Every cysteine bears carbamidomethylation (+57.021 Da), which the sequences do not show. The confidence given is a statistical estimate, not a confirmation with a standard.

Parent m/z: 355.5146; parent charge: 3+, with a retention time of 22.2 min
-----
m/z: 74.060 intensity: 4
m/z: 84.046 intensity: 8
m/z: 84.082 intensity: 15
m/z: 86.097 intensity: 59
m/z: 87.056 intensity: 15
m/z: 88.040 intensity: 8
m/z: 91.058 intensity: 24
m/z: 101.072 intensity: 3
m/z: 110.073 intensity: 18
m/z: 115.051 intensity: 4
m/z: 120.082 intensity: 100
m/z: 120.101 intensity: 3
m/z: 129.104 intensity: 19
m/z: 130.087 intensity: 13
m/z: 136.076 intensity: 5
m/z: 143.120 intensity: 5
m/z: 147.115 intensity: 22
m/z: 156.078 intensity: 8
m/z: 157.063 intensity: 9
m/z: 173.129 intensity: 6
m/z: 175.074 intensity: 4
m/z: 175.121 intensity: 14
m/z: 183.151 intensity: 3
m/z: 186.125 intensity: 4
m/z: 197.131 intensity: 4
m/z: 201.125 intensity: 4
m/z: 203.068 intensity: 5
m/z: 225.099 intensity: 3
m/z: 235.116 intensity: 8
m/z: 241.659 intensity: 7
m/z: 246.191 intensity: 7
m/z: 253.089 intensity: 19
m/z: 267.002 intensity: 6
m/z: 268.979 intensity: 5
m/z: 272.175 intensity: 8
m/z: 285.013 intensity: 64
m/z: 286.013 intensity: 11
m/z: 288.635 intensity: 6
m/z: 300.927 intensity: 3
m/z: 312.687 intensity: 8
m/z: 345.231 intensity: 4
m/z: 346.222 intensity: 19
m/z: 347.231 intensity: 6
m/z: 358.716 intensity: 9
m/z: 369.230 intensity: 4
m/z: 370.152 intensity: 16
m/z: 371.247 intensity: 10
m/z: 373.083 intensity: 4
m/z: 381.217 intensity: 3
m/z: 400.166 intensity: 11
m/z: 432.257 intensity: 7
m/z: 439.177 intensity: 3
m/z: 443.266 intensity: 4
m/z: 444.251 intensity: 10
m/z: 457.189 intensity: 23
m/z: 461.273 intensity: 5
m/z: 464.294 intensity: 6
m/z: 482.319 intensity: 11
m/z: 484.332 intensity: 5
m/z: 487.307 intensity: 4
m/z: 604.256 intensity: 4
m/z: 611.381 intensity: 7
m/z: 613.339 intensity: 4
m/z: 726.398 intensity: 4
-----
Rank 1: DHFGFNTVK, 0.99
PTMs: none; Elemental formula: C49H69N13O14; Calculated mass: 1063.5087 Da; Matched intensity: 42%; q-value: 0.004; Organism: Homo sapiens; Cleavage: one end was not made by the enzyme; Stretches of unproven order: D1-H2, T7-V8
Peaks accounted for:
147.115: y(1)
74.060: y(1)++
347.231: y(3)
461.273: y(4)
253.089: b(2)
400.166: b(3)
457.189: b(4)
604.256: b(5)
129.104: y(1)-H2O
130.087: y(1)-NH3
443.266: y(4)-H2O
444.251: y(4)-NH3
439.177: b(4)-H2O
88.040: a(1)
225.099: a(2)
84.082: immonium K-NH3
87.056: immonium N
110.073: immonium H
120.082: immonium F

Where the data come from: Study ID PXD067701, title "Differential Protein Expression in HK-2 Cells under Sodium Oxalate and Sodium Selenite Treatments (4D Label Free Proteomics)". Taxon: Homo sapiens. Sample details: strain: HK-2; material: cells. Proteolysis: trypsin. Measured on Q Exactive (HCD).